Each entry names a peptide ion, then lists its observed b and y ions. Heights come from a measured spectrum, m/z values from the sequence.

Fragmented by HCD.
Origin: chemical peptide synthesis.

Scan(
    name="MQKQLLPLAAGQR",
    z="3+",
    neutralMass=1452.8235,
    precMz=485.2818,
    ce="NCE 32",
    mz_values=[175.119, 260.106, 303.178, 356.709, 360.199, 431.236, 502.273, 516.260, 615.357, 629.344, 712.410, 742.428],
    intensity_values=[37.5, 5.7, 7.5, 25.3, 14.7, 25.8, 63.2, 10.0, 33.3, 18.1, 100.0, 15.8],
    ann=["y1", "b2", "y2", "y7++", "y3", "y4", "y5", "b4", "y6", "b5", "y7", "b6"]
)

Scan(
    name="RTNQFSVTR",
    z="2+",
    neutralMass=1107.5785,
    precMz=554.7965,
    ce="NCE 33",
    mz_values=[175.119, 276.167, 324.167, 367.683, 372.199, 462.267, 467.741, 500.258, 609.336, 647.326, 734.358, 737.394, 833.426, 851.437, 934.474, 952.485],
    intensity_values=[100.0, 15.2, 7.0, 10.9, 7.4, 10.4, 17.8, 18.8, 11.8, 23.9, 31.5, 13.2, 52.9, 30.4, 58.2, 67.5],
    ann=["y1", "y2", "b5++", "b6++", "b3", "y4", "b8++", "b4", "y5", "b5", "b6", "y6", "b7", "y7", "b8", "y8"]
)

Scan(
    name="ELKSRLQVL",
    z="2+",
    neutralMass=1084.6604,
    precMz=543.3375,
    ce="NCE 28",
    mz_values=[132.102, 231.170, 243.134, 359.229, 371.229, 422.274, 428.256, 458.261, 472.313, 477.790, 478.816, 614.362, 628.414, 715.446, 727.446, 843.541, 855.505, 954.573],
    intensity_values=[18.3, 44.2, 14.9, 4.8, 2.4, 100.0, 34.2, 2.7, 1.8, 74.7, 70.4, 6.2, 12.5, 92.5, 6.9, 68.4, 21.3, 6.4],
    ann=["y1", "y2", "b2", "y3", "b3", "y7++", "b7++", "b4", "y4", "b8++", "y8++", "b5", "y5", "y6", "b6", "y7", "b7", "b8"]
)

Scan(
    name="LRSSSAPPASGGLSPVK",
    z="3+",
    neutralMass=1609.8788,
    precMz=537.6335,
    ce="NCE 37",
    mz_values=[147.113, 266.148, 343.234, 350.193, 398.719, 430.266, 456.761, 505.287, 531.289, 584.322, 600.372, 602.326, 657.393, 744.425, 815.462, 912.515],
    intensity_values=[44.8, 6.0, 22.5, 17.9, 6.6, 10.3, 13.5, 18.3, 11.3, 8.1, 6.8, 100.0, 11.0, 29.0, 12.7, 25.3],
    ann=["y1", "b5++", "y3", "b7++", "b8++", "y4", "y10++", "y11++", "b5", "y13++", "y6", "b6", "y7", "y8", "y9", "y10"]
)